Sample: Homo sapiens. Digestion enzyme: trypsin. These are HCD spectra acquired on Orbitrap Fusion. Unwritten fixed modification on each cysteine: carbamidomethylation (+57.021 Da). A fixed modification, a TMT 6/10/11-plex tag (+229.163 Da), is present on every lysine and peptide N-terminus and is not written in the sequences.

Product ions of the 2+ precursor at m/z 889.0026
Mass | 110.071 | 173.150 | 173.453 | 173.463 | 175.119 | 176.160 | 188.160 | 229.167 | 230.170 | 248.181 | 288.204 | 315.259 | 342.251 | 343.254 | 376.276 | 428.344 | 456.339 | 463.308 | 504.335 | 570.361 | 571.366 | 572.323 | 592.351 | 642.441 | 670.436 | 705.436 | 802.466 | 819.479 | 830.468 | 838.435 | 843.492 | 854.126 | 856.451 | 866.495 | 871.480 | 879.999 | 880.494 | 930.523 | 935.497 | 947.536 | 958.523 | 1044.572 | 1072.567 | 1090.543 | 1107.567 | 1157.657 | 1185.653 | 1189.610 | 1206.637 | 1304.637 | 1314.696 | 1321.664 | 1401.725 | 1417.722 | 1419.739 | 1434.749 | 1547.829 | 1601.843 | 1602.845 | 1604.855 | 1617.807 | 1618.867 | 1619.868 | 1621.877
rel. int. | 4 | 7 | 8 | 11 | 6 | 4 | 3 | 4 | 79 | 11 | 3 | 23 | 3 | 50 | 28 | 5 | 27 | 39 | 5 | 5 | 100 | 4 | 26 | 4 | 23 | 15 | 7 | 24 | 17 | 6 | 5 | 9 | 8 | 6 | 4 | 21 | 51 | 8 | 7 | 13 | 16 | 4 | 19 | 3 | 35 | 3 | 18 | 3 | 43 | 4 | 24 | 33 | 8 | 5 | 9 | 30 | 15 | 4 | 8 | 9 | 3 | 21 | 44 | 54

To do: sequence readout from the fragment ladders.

Precursor m/z 889.0026, charge 2+, neutral mass 1775.991 Da.

From a start of water plus a proton (19.018), the y ions read from the C-terminal end:
y1 376.276: +357.258 = K(+229.16)
y2 463.308: +87.032 = S
y3 592.351: +129.043 = E
y4 705.436: +113.085 = L/I
y5 819.479: +114.043 = N
y6 947.536: +128.057 = Q
y7 1107.567: +160.031 = C(+57.02)
y8 1206.637: +99.070 = V
y9 1321.664: +115.027 = D
y10 1434.749: +113.085 = L/I
Step from the final y ion to the whole peptide (MH+): 342.25 = L/I with the terminal +229.16

b ions, from the N-terminus, starting at a proton (1.007):
b1 343.254: +342.247 = L/I with the terminal +229.16
b2 456.339: +113.085 = L/I
b3 571.366: +115.027 = D
b4 670.436: +99.070 = V
b5 830.468: +160.032 = C(+57.02)
b6 958.523: +128.055 = Q
b7 1072.567: +114.044 = N
b8 1185.653: +113.086 = L/I
b9 1314.696: +129.043 = E
b10 1401.725: +87.029 = S
Last b ion to MH+ minus water: 357.26 = K(+229.16)

Matched peptide: LLDVCQNLESK. Calculated mass: 1775.986 Da. The ladders do not distinguish L from I.

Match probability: 0.99
What each peak is: 230.170 (intact tag) | 315.259 (a1+) | 343.254 (b1+) | 376.276 (y1+) | 428.344 (a2+) | 456.339 (b2+) | 463.308 (y2+) | 571.366 (b3+) | 592.351 (y3+) | 642.441 (a4+) | 670.436 (b4+) | 705.436 (y4+) | 802.466 (a5+) | 819.479 (y5+) | 830.468 (b5+) | 879.999 (prec-H2O++) | 880.494 (prec-NH3++) | 930.523 (a6+) | 947.536 (y6+) | 958.523 (b6+) | 1044.572 (a7+) | 1072.567 (b7+) | 1090.543 (y7-NH3+) | 1107.567 (y7+) | 1157.657 (a8+) | 1185.653 (b8+) | 1189.610 (y8-NH3+) | 1206.637 (y8+) | 1304.637 (y9-NH3+) | 1314.696 (b9+) | 1321.664 (y9+) | 1401.725 (b10+) | 1417.722 (y10-NH3+) | 1434.749 (y10+)